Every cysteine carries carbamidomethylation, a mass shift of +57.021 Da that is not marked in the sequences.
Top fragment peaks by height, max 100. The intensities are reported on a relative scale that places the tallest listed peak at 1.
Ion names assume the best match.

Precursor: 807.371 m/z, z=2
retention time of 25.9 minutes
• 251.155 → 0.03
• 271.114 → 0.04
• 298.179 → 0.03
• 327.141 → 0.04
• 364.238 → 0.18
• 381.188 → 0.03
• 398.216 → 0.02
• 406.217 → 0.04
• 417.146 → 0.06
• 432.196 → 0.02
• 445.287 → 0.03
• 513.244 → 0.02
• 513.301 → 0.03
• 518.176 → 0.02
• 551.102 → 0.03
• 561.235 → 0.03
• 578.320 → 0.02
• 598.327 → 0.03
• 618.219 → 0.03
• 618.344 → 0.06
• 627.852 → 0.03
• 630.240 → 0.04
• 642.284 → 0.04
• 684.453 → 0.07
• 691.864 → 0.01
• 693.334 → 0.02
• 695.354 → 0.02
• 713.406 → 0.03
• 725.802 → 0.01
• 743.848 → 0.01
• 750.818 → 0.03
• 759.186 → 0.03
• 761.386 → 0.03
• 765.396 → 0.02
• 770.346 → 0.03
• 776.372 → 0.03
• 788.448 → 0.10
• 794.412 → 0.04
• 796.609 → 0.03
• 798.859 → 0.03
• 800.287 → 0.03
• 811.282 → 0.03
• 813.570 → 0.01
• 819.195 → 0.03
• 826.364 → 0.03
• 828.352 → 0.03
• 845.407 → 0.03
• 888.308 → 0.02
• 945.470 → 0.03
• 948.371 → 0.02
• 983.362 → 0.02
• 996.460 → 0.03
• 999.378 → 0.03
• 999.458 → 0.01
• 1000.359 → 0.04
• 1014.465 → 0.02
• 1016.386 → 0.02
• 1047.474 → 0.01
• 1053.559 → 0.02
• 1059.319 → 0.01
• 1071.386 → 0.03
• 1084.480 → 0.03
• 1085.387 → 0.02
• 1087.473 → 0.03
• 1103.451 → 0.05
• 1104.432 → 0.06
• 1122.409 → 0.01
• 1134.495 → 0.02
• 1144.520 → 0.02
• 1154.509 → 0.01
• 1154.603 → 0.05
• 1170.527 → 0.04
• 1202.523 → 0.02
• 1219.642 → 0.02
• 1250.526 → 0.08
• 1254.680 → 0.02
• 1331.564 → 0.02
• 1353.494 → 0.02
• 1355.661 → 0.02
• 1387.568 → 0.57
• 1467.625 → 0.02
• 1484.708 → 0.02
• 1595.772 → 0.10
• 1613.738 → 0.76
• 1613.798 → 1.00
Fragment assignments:
398.216 → y3
642.284 → y5
770.346 → y7
1103.451 → y10
1250.526 → y11
1387.568 → y12
750.818 → y13(2+)
364.238 → b3
598.327 → b5
1087.473 → b10
1467.625 → b13
381.188 → y3-NH3
999.378 → y9-NH3
695.354 → b6-H2O
725.802 → b13-NH3(2+)
798.859 → parent-NH3(2+)
1613.738 → parent
Putative peptide: LIHFSDMGADENHK (confident, 99%)
Chemical formula: C69H104N20O23S
Matched intensity: 40%
Taxon: Chlamydomonas reinhardtii
Residues the ladder does not order: D6-M7, G8-A9, N12-H13

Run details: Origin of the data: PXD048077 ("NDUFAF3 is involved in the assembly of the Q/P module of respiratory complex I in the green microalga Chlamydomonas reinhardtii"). The biological source of the sample is Chlamydomonas reinhardtii. Sample conditions: material: purified mitochondria; extract: immunoprecipitation eluate. enzyme=trypsin. Instrument = Q Exactive.